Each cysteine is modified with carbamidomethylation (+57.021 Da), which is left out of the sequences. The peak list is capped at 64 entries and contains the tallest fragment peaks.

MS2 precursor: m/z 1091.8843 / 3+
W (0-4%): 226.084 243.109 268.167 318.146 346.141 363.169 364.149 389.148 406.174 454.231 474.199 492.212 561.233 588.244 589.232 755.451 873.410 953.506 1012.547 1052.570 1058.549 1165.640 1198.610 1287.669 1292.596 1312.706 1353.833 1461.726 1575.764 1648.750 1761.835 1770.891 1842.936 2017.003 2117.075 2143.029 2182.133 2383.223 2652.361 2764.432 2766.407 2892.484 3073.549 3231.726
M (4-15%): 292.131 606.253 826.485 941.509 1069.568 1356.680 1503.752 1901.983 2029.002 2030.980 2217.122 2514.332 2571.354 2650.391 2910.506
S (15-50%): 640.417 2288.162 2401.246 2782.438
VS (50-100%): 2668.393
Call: EAYQNPGILATVDREIFGTEGADADPVAVVR - very high, 99%
Modifications: none; Chemical formula: C143H225N39O49; Mass error: -0.1 ppm; Bonds covered: 21 of 30; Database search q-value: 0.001; Protein: tRNA-dihydrouridine(20/20a) synthase (dusA, A0A7H8UA61); Location: 236-266; Organism: Enterobacter cloacae; Neutral mass: 3272.631 Da
Assignments: 243.109 = internal-QN, 268.167 = internal-PGI, 292.131 = internal-YQ, 346.141 = b3-H2O, 363.169 = internal-AYQ, 364.149 = b3, 406.174 = internal-YQN, 474.199 = b4-H2O, 492.212 = b4, 588.244 = b5-H2O, 589.232 = b5-NH3, 606.253 = b5, 640.417 = y6, 755.451 = y7, 826.485 = y8, 873.410 = b8, 941.509 = y9, 1012.547 = y10, 1058.549 = y20^2+, 1069.568 = y11, 1198.610 = y12, 1356.680 = y14, 1503.752 = y15, 1770.891 = b16, 1901.983 = y18, 2017.003 = y19, 2217.122 = y21, 2288.162 = y22, 2383.223 = y23-H2O, 2401.246 = y23, 2514.332 = y24, 2571.354 = y25, 2650.391 = y26-H2O, 2668.393 = y26, 2764.432 = y27-H2O, 2782.438 = y27, 2892.484 = y28-H2O, 2910.506 = y28, 3073.549 = y29

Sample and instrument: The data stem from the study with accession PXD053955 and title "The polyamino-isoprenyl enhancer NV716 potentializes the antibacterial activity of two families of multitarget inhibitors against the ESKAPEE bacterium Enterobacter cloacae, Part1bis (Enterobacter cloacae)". Sample: Enterobacter cloacae. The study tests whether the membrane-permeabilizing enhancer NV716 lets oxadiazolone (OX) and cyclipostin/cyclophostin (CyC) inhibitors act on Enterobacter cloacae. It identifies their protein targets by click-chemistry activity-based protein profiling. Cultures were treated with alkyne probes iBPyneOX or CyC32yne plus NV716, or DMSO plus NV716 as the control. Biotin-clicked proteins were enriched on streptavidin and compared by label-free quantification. Experimental condition: strain: ATCC 23355; material: cell lysate; extract: streptavidin enrichment of click-labelled proteins. Peptides were generated by digestion with trypsin. Data were collected on Q Exactive Plus. Where isotope peaks gave a fragment's charge, it was converted to its singly charged m/z.